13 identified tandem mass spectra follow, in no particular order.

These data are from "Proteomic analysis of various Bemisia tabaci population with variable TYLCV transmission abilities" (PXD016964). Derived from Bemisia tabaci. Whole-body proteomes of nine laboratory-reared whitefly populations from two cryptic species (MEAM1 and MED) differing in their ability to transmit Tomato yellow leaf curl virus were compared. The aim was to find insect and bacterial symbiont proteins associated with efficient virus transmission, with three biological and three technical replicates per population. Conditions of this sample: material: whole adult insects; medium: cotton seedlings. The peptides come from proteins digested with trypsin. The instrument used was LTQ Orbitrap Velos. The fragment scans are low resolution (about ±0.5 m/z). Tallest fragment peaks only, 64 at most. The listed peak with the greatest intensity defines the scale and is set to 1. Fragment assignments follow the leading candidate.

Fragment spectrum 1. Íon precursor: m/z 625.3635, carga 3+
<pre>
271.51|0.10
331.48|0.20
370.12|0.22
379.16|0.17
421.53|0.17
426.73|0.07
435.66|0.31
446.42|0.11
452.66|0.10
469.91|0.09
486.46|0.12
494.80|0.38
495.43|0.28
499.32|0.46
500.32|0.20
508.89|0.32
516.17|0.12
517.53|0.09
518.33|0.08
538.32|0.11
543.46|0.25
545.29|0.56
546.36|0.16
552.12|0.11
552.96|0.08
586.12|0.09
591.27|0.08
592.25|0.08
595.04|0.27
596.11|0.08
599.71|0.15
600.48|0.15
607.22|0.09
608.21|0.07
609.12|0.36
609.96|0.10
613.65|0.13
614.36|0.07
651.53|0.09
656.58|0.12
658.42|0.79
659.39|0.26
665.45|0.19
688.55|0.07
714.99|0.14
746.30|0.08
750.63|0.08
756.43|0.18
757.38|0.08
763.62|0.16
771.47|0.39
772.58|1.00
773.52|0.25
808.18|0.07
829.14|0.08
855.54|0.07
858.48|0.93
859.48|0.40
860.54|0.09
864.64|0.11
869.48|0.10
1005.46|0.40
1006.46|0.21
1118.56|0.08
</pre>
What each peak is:
- y5, 545.29
- y6 +L, 658.42
- y7 +L, 771.47
- y8 +S, 858.48
- y9 +F, 1005.46
- y10 +L, 1118.56
- y12++ +KE, 688.55
- b4, 499.32
- b6 +KE, 756.43
- b7 +L, 869.48
- b7++, 435.66
- b8++ +F, 508.89
- b10++ +SL, 609.12
- b11++ +L, 665.45
- b12++ +V, 714.99
- b13++ +D, 772.58
- b14++ +L, 829.14
- b15++ +A, 864.64
- b9-H2O++, 543.46
- b11-H2O++, 656.58
- b13-H2O++, 763.62
- b15-H2O++, 855.54
- b4 iso1, 500.32
- y5 iso1, 546.36
- y6 iso1, 659.39
- b6 iso1, 757.38
- y8 iso1, 859.48
- y9 iso1, 1006.46
Call: NRIDKELFSLLVDLAK
Probability correct: 99%
Not ruled out: -
Formula: C85H144N22O25

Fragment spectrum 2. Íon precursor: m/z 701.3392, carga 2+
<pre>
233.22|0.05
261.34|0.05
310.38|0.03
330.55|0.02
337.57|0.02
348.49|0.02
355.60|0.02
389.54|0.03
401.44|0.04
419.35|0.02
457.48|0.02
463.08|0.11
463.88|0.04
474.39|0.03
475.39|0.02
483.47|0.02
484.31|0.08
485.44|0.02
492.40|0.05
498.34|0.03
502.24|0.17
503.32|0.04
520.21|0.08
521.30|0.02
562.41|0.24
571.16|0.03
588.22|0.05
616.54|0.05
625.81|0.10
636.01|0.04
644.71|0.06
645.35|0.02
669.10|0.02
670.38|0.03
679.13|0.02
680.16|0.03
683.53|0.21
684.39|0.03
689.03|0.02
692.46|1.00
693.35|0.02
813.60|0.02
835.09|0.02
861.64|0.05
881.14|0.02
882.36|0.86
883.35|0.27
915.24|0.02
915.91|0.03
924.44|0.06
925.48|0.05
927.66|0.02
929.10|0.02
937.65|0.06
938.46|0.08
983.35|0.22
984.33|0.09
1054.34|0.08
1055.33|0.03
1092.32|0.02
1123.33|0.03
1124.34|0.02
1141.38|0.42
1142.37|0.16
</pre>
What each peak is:
- y6, 670.38
- y8 +PD, 882.36
- y9 +T, 983.35
- y10 +A, 1054.34
- y11 +S, 1141.38
- y11++, 571.16
- y12++ +F, 644.71
- b5, 520.21
- b11, 1092.32
- y11-H2O++, 562.41
- b5-H2O, 502.24
- a2, 233.22
- prec-H2O++, 692.46
- b5-H2O iso1, 503.32
- b5 iso1, 521.30
- y8 iso1, 883.35
- y9 iso1, 984.33
- y10 iso1, 1055.33
- y11 iso1, 1142.37
Call: IFSATPDTAGMYK
Probability correct: 99%
Not ruled out: -
Formula: C63H96N14O20S
From protein: non-specific serine/threonine protein kinase (BEMITA_LOCUS13833, A0A9P0AP93)
Protein positions: 814-826

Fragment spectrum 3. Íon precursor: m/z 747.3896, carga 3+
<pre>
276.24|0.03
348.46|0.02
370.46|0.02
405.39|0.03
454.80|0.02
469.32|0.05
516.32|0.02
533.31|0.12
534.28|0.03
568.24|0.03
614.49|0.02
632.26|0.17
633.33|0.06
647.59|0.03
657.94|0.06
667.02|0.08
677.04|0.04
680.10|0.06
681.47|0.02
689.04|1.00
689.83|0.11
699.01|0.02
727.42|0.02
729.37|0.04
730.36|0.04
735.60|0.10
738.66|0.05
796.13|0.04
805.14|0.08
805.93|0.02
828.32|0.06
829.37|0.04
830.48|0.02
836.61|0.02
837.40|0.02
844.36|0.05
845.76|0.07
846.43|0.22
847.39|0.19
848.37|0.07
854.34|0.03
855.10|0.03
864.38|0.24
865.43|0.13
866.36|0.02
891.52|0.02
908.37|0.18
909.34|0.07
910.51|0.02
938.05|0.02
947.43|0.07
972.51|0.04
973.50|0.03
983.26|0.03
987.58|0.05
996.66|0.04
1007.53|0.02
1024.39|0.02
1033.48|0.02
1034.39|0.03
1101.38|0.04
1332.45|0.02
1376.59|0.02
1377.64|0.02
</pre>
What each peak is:
- y2 +TR, 276.24
- y4 +QE, 533.31
- y5 +V, 632.26
- y7 +YL, 908.37
- y7++, 454.80
- y8 +V, 1007.53
- y9++ +Q, 568.24
- y12 +PGS, 1376.59
- y12++, 689.04
- y18++, 996.66
- b8, 864.38
- b13, 1332.45
- b13++, 667.02
- b15++ +YL, 805.14
- b16++ +V, 854.34
- b13-H2O++, 657.94
- b8-H2O or y15++, 846.43
- y4 iso1, 534.28
- y5 iso1, 633.33
- b8 iso1, 865.43
- y7 iso1, 909.34
- y12 iso1, 1377.64
Call: TFVTTNTVPGSQVYLVQETR
Probability correct: 99%
Not ruled out: -
Formula: C99H158N26O33
From protein: Myosin tail domain-containing protein (BEMITA_LOCUS10627, A0A9P0ADE7)
Protein positions: 606-625

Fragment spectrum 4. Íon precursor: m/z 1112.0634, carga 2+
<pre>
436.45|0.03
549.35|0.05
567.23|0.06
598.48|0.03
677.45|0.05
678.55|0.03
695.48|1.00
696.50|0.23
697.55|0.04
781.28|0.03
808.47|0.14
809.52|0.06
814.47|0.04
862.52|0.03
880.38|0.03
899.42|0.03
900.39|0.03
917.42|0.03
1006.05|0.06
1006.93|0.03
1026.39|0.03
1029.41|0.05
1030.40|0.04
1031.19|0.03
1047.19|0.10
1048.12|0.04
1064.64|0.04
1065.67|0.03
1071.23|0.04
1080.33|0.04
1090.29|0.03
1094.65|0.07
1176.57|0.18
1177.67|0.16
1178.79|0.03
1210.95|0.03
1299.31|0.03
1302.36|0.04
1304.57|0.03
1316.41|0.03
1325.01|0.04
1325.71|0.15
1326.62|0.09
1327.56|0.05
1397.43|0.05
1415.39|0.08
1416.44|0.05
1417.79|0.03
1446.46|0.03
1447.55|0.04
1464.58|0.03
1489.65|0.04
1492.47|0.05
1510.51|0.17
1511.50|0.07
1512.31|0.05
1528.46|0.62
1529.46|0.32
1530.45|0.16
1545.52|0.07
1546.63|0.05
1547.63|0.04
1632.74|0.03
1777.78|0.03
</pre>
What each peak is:
- y6, 695.48
- y7 +I, 808.47
- y11, 1176.57
- y12 +C[Methylthio], 1325.71
- y14 +GY, 1545.52
- y15 +S, 1632.74
- y19++, 1006.05
- b10, 1047.19
- b13 +PSA, 1302.36
- b14 +I, 1415.39
- b15 +I, 1528.46
- b14-H2O, 1397.43
- b15-H2O, 1510.51
- y6 iso1, 696.50
- y7 iso1, 809.52
- b10 iso1, 1048.12
- y11 iso1, 1177.67
- y12 iso1, 1326.62
- b14 iso1, 1416.44
- b15-H2O iso1, 1511.50
- b15 iso1, 1529.46
- y14 iso1, 1546.63
Call: VISM[Oxidation]SGSGYC[Methylthio]PSAIIPPQLLK
Probability correct: 90%
Not ruled out: -
Formula: C98H163N23O29S3
From protein: Carboxylic ester hydrolase (BEMITA_LOCUS12738, A0A9P0ALL6)
Protein positions: 230-250

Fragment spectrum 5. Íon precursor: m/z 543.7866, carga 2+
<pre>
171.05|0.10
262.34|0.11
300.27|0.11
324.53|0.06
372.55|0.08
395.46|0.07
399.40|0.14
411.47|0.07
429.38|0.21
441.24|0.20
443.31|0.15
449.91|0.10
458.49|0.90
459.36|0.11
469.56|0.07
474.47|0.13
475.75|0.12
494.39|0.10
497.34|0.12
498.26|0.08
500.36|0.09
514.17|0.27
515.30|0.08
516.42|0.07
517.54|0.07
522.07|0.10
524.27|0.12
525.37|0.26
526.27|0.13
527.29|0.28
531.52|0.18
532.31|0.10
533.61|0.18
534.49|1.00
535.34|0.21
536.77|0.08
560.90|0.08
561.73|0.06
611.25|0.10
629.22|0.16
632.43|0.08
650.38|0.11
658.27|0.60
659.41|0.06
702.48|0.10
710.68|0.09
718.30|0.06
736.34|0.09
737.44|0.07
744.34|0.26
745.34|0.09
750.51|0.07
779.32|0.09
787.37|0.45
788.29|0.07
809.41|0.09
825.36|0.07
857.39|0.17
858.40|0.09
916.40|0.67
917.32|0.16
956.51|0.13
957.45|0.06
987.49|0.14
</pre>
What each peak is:
- y6, 658.27
- y7 +E, 787.37
- y8 +E, 916.40
- y8++, 458.49
- y9 +A, 987.49
- y9++, 494.39
- b2 +VA, 171.05
- b6, 629.22
- b8 +PV, 825.36
- b5-H2O, 524.27
- b6-H2O, 611.25
- prec-H2O++, 534.49
- y6 iso1, 659.41
- y7 iso1, 788.29
- y8 iso1, 917.32
Call: VAEELSPVDK
Probability correct: 99%
Not ruled out: -
Formula: C47H79N11O18
From protein: Uncharacterized protein (BEMITA_LOCUS7165, A0A9P0F3K2)
Protein positions: 525-534

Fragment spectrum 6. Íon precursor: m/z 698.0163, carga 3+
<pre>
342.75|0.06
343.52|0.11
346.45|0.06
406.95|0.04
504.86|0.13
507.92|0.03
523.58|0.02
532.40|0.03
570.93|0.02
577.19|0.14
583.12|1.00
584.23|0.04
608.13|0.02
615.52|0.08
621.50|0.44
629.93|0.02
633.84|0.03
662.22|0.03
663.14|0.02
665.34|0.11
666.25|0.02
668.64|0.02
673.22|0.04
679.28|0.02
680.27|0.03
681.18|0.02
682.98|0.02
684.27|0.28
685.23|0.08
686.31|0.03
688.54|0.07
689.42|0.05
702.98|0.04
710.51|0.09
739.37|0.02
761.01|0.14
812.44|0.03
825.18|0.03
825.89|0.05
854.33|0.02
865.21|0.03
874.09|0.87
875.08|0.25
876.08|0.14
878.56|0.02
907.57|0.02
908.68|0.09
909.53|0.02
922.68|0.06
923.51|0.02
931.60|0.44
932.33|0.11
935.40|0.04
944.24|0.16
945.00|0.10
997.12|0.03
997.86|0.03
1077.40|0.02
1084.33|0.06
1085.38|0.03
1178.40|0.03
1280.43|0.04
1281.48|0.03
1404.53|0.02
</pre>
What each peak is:
- y6, 684.27
- y6++, 342.75
- y7 +K, 812.44
- y9++ +PV, 504.86
- y13++, 710.51
- y14++ +T, 761.01
- y16++ +PE, 874.09
- y16+++, 583.12
- y17++ +D, 931.60
- y17+++, 621.50
- y18++ +M, 997.12
- y18+++, 665.34
- b6, 673.22
- b10, 1084.33
- b12 +PV, 1280.43
- y16-H2O+++, 577.19
- y6 iso1, 685.23
- b10 iso1, 1085.38
- b12 iso1, 1281.48
Call: VMDPETPKGEPVKPEDAPR
Probability correct: 99%
Not ruled out: -
Formula: C90H146N24O31S
From protein: Neurofilament heavy polypeptide-like protein (A0A7S5HG90)
Protein positions: 194-212

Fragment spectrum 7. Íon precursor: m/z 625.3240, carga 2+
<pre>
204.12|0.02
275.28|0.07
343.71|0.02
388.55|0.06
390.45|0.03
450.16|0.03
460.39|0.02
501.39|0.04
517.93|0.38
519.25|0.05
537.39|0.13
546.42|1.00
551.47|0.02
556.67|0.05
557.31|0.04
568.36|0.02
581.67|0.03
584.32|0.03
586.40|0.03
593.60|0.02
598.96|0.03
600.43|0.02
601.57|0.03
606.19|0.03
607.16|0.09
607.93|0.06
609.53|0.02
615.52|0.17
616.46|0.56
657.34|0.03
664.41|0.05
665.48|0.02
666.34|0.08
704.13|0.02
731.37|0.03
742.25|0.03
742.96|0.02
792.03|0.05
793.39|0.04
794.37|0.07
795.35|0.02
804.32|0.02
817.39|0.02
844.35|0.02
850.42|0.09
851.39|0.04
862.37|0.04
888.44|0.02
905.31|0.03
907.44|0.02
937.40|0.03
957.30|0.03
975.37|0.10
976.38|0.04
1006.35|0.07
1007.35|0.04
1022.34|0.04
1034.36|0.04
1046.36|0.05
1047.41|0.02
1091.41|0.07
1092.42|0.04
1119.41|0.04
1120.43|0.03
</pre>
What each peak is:
- y2 +GK, 204.12
- y3 +A, 275.28
- y5 +LI, 501.39
- y6 +Y, 664.41
- y7 +E, 793.39
- y8 +G, 850.42
- y9 +S, 937.40
- y10 +P, 1034.36
- y10++, 517.93
- y11 +G, 1091.41
- y11++, 546.42
- b9, 862.37
- b10 +I, 975.37
- b11 +A, 1046.36
- y11-H2O++, 537.39
- b8-H2O, 731.37
- b9-H2O, 844.35
- prec-H2O++, 616.46
- y6 iso1, 665.48
- y8 iso1, 851.39
- b10 iso1, 976.38
- b11 iso1, 1047.41
- y11 iso1, 1092.42
Call: SAGPSGEYLIAGK
Probability correct: 99%
Not ruled out: -
Formula: C55H88N14O19
From protein: Fascin-like domain-containing protein (BEMITA_LOCUS7648, A0A9P0A8C2)
Protein positions: 517-529

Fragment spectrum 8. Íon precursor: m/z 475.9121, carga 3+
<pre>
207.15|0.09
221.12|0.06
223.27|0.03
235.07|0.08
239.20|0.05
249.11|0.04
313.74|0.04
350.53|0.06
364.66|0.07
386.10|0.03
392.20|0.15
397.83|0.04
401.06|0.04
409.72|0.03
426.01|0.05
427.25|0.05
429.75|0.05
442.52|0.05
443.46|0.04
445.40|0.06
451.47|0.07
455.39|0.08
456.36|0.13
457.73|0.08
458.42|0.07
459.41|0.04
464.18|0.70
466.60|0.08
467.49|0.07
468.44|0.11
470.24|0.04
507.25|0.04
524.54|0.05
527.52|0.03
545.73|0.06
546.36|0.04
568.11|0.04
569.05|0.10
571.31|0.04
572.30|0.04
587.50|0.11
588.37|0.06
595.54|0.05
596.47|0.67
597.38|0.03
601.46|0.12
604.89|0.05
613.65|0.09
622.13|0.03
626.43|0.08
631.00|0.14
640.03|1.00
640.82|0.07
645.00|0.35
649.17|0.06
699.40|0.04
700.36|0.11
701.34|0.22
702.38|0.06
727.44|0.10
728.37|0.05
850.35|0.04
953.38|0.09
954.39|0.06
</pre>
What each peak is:
- y4, 456.36
- y5 +L, 569.05
- y6 +G, 626.43
- y6++, 313.74
- y7 +T, 727.44
- y9 +PE, 953.38
- y11++ +TH, 596.47
- y12++ +S, 640.03
- b2 +FS, 235.07
- b6, 699.40
- b11++, 604.89
- y9-H2O++, 468.44
- y11-H2O++, 587.50
- y12-H2O++, 631.00
- a2, 207.15
- y7 iso1, 728.37
- y9 iso1, 954.39
Call: FSTHPETGLTHAK
Probability correct: 90%
Not ruled out: -
Formula: C63H96N18O20
From protein: Sodium/potassium-transporting ATPase subunit alpha (BEMITA_LOCUS13084, A0A9P0G349)
Protein positions: 94-106

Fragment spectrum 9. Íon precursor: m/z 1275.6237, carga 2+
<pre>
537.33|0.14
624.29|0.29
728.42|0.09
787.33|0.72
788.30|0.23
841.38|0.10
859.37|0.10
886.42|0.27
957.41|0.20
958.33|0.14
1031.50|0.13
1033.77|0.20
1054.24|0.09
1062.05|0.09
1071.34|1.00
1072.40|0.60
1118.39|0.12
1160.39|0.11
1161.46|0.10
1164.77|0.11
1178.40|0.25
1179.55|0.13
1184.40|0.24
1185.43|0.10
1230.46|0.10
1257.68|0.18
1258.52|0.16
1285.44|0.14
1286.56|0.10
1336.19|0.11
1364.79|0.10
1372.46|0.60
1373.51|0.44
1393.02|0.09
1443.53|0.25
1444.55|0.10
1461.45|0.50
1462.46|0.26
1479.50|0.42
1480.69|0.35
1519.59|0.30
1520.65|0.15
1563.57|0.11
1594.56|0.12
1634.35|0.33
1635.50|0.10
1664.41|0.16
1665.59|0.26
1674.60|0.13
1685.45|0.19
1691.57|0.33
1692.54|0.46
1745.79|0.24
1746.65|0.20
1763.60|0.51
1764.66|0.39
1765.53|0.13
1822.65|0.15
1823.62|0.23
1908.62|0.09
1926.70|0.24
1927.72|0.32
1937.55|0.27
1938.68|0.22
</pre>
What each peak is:
- y5, 624.29
- y6 +Y, 787.33
- y7 +V, 886.42
- y8 +A, 957.41
- y9 +N, 1071.34
- y10 +I, 1184.40
- y11 +T, 1285.44
- y12 +S, 1372.46
- y13 +F, 1519.59
- y14 +D, 1634.35
- y15 +G, 1691.57
- y16 +M, 1822.65
- y17 +D, 1937.55
- b7, 728.42
- b8 +M, 859.37
- b10 +GD, 1031.50
- b11 +F, 1178.40
- b14 +STI, 1479.50
- b17 +NAV, 1763.60
- b18 +Y, 1926.70
- y9-NH3, 1054.24
- y15-NH3, 1674.60
- b8-H2O, 841.38
- b11-H2O, 1160.39
- b14-H2O, 1461.45
- b17-H2O, 1745.79
- b18-H2O, 1908.62
- y6 iso1, 788.30
- y8 iso1, 958.33
- y9 iso1, 1072.40
- b11 iso1, 1179.55
- y10 iso1, 1185.43
- y11 iso1, 1286.56
- y12 iso1, 1373.51
- b14-H2O iso1, 1462.46
- b14 iso1, 1480.69
- y13 iso1, 1520.65
- y14 iso1, 1635.50
- b17 iso1, 1764.66
- b18 iso1, 1927.72
- y17 iso1, 1938.68
Call: TTILLADMGDFSTINAVYSENFK
Probability correct: 99%
Not ruled out: -
Formula: C114H176N26O38S
From protein: Uncharacterized protein (BEMITA_LOCUS1153, A0A9P0EWB0)
Protein positions: 78-100

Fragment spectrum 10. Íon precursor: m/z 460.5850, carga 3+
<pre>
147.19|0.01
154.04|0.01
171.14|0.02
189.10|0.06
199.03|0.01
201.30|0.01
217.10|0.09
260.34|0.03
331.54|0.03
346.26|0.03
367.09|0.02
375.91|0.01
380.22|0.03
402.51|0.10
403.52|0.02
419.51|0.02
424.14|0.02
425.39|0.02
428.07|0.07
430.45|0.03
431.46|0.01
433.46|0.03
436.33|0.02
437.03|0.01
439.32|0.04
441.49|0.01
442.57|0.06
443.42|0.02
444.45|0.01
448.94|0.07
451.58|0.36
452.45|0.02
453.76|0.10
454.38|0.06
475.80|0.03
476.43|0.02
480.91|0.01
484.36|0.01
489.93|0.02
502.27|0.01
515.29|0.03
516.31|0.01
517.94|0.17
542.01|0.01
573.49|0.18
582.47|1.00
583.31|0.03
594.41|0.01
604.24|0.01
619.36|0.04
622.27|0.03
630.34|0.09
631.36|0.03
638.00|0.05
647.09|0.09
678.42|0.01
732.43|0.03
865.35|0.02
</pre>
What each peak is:
- y2 +LK, 260.34
- y4 +AA, 402.51
- y5 +L, 515.29
- y6 +D, 630.34
- y9++ +LYK, 517.94
- y10++ +E, 582.47
- y11++ +E, 647.09
- b2 +SE, 217.10
- b3 +E, 346.26
- b5 +LY, 622.27
- b7 +KD, 865.35
- b7++, 433.46
- y10-H2O++, 573.49
- b6-H2O, 732.43
- a2, 189.10
- y4 iso1, 403.52
- y5 iso1, 516.31
- y6 iso1, 631.36
Call: SEELYKDLAALK
Probability correct: 99%
Not ruled out: -
Formula: C62H102N14O21

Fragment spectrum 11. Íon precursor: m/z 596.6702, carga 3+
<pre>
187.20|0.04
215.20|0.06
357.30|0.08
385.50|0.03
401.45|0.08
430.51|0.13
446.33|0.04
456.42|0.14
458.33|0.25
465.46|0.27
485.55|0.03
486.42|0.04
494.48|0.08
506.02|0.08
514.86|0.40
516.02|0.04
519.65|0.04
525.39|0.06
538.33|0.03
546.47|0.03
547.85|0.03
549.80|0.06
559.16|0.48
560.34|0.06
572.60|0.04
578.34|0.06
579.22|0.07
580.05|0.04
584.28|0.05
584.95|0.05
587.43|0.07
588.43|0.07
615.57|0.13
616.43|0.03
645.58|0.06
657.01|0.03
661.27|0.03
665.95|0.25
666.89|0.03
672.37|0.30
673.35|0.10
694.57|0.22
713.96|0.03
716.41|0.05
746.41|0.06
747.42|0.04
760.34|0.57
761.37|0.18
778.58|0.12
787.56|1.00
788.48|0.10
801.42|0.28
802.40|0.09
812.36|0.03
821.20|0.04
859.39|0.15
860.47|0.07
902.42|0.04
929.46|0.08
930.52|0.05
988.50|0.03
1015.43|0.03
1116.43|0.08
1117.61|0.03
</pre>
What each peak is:
- y4, 458.33
- y6 +IT, 672.37
- y7 +E, 801.42
- y7++, 401.45
- y8 +Q, 929.46
- y8++, 465.46
- y9++ +V, 514.86
- y12++ +PYV, 694.57
- y13++ +W, 787.56
- b2 +TI, 215.20
- b5 +WPY, 661.27
- b6 +V, 760.34
- b7 +V, 859.39
- b7++, 430.51
- b9 +QE, 1116.43
- b10++ +I, 615.57
- b11++ +T, 665.95
- y8-H2O++, 456.42
- y13-H2O++, 778.58
- b14-H2O++, 812.36
- y5 or b9++, 559.16
- y6 iso1, 673.35
- b6 iso1, 761.37
- y7 iso1, 802.40
- b7 iso1, 860.47
- y8 iso1, 930.52
- b9 iso1, 1117.61
Call: TIWPYVVQEITPTLK
Probability correct: 98%
Not ruled out: -
Formula: C86H134N18O23
From protein: Cytochrome c oxidase subunit 5A, mitochondrial (BEMITA_LOCUS11841, A0A9P0F7X4)
Protein positions: 116-130

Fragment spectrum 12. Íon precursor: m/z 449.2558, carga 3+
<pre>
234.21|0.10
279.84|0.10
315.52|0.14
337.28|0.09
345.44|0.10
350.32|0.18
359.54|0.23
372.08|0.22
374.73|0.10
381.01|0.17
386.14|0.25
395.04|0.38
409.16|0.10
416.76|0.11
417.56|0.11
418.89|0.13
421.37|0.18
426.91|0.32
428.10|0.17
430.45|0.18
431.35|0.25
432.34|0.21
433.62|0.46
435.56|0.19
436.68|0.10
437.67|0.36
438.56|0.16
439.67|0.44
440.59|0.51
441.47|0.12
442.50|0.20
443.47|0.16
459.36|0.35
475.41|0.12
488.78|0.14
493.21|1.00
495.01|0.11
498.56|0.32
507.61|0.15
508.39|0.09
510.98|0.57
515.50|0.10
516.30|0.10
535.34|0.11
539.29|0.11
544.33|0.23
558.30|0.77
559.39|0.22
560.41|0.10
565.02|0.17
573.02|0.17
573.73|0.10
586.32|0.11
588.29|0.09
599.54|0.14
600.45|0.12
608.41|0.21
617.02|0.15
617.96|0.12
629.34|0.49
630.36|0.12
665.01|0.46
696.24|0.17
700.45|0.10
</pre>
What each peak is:
- y4, 459.36
- y5 +V, 558.30
- y6 +A, 629.34
- b7++, 395.04
- b10++ +VQL, 565.02
- y5 iso1, 559.39
- y6 iso1, 630.36
Call: QKMTDLAVQLAK
Probability correct: 99%
Not ruled out: -
Formula: C58H104N16O18S
From protein: Pyruvate carboxylase (BEMITA_LOCUS11534, A0A7S5HG27)
Protein positions: 289-300

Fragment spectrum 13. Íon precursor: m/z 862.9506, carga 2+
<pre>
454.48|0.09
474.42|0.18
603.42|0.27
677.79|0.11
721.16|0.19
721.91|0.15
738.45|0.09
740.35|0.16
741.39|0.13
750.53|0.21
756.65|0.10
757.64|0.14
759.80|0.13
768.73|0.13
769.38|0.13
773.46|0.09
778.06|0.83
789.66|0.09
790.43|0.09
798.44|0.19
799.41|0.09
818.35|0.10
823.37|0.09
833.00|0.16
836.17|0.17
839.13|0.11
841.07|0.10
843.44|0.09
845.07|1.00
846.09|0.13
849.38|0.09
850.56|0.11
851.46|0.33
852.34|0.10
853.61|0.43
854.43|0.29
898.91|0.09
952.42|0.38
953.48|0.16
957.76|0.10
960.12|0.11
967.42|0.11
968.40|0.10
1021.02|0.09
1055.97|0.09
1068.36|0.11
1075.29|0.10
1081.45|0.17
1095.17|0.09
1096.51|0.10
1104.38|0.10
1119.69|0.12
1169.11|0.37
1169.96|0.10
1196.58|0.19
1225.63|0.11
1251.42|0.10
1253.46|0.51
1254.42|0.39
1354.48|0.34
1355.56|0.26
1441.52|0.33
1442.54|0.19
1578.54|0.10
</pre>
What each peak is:
- y4, 474.42
- y5 +E, 603.42
- y6 +F, 750.53
- y7 +T, 851.46
- y8 +T, 952.42
- y9 +E, 1081.45
- y10 +D, 1196.58
- y11 +G, 1253.46
- y12 +T, 1354.48
- y12++, 677.79
- y13 +S, 1441.52
- y14++ +L, 778.06
- b8, 773.46
- b12, 1251.42
- b15 +TLL, 1578.54
- b11-H2O, 1104.38
- prec-H2O++, 853.61
- y7 iso1, 852.34
- y8 iso1, 953.48
- y11 iso1, 1254.42
- y12 iso1, 1355.56
- y13 iso1, 1442.54
Call: AVLSTGDETTFETLLK
Probability correct: 99%
Not ruled out: -
Formula: C76H125N17O28